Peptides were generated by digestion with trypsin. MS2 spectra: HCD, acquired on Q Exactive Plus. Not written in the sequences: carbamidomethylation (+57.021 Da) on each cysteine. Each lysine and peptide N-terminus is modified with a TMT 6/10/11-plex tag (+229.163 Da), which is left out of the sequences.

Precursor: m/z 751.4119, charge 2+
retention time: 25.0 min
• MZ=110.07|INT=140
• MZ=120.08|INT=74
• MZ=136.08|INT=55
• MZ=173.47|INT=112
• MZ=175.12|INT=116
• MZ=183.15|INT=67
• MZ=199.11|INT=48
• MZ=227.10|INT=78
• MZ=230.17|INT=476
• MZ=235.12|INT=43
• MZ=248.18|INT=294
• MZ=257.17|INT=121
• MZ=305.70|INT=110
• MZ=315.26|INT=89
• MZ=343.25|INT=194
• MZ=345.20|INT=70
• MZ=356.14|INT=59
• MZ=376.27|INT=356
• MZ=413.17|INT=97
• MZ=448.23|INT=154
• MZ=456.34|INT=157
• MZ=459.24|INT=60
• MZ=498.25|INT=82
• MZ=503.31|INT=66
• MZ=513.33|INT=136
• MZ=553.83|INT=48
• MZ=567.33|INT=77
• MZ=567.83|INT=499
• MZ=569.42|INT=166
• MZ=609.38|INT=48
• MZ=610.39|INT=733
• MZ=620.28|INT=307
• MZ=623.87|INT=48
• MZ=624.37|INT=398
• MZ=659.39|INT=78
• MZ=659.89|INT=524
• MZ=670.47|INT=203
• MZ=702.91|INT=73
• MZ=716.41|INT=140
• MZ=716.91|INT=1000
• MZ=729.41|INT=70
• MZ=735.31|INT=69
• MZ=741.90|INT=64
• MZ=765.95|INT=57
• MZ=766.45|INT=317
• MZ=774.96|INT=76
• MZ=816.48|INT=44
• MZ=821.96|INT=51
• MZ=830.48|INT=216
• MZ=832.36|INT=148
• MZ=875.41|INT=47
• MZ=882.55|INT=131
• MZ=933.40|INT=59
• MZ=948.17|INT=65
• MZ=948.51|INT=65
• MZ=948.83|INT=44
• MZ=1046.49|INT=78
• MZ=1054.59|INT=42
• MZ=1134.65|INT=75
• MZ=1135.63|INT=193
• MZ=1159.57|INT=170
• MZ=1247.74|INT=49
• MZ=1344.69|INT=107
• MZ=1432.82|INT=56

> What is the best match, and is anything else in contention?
{"ILLTPN(+0.98)GDCIR": "very high"}

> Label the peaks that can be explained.
mz,ion
230.17,cleaved tag
620.28,y5
670.47,b4
343.25,b1
1159.57,y10
569.42,b3
456.34,b2
448.23,y3
832.36,y7
882.55,b6
175.12,y1
315.26,a1
1046.49,y9
735.31,y6
933.40,y8
1054.59,b8